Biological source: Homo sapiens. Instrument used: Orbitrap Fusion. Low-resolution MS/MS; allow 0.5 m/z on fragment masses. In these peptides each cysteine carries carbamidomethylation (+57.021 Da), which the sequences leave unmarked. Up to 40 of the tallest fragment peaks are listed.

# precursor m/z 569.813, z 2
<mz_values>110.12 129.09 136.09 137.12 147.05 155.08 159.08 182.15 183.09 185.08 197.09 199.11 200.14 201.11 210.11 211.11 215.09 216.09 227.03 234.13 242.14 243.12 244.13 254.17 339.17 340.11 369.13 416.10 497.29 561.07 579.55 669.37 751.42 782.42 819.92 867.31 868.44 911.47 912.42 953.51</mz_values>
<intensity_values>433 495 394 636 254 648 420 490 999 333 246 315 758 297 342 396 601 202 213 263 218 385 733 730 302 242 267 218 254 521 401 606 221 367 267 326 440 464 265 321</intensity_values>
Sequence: QVELTAQDVK[+8.0142]
Match confidence: secure, 99%
Other contenders: none close
Monoisotopic mass: 1137.6121 Da; Cleavages seen: 7 of 9; From protein: Nitric oxide-associated protein 1 (NOA1, Q8NC60); Location: 480-489; Protein's organism: Homo sapiens; Precursor neutral mass: 1137.611 Da; Order taken from the database: Q1-V2, T5-A6
Interpreted peaks: 137.12 y1-H2O+ | 155.08 y1+ | 200.14 a2+ | 210.11 b2-H2O+ | 211.11 b2-NH3+ | 254.17 y2+ | 339.17 b3-H2O+ | 369.13 y3+ | 497.29 y4+ | 561.07 precursor-H2O++ | 669.37 y6+ | 782.42 y7+ | 911.47 y8+ | 912.42 y8+ isotope